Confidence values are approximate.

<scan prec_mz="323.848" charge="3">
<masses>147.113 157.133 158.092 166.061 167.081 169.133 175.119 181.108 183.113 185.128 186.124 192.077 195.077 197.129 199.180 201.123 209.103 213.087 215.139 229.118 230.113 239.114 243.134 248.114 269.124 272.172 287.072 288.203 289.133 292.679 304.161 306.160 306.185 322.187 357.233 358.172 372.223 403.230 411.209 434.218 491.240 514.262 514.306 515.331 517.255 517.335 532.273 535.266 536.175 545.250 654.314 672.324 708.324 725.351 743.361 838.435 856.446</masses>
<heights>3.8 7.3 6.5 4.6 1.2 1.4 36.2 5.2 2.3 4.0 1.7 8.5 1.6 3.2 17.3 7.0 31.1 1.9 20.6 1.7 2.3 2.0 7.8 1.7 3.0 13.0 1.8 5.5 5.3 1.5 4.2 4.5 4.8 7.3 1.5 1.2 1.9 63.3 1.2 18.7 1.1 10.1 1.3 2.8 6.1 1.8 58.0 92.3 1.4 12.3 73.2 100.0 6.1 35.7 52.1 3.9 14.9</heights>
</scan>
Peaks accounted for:
  175.119 y1
  306.160 y2
  434.218 y3
  535.266 y4
  672.324 y5
  743.361 y6
  856.446 y7
  158.092 y1-NH3
  289.133 y2-NH3
  517.255 y4-H2O
  654.314 y5-H2O
  725.351 y6-H2O
  838.435 y7-H2O
  199.180 a2
  157.133 internal-IA-CO
  181.108 internal-AH-CO
  185.128 internal-IA
  209.103 internal-AH
  230.113 internal-TQ
  239.114 internal-HT
  322.187 internal-IAH
Candidates, best first: {"IIAHTQMR": 0.99}
PTMs: none
Molecular formula: C41H72N14O11S
Theoretical neutral mass: 968.5226 Da
Intensity explained: 66%
Bond coverage: 7 of 7
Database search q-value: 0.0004
Protein: Large ribosomal subunit protein uL3 (Rpl3, P27659)
Position in protein: 162-169
Species: Mus musculus
Observed mass: 968.522 Da

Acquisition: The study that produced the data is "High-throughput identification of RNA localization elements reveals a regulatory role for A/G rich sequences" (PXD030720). The sample was obtained from Mus musculus. Recorded for this sample: material: RNA pull-down eluate from differentiated neuronal cell lysate; extract: desthiobiotinylated RNA affinity purification. The peptides result from digestion with trypsin. Source instrument: Q Exactive HF. Fragment m/z values are singly charged equivalents where a charge could be assigned, and as recorded otherwise.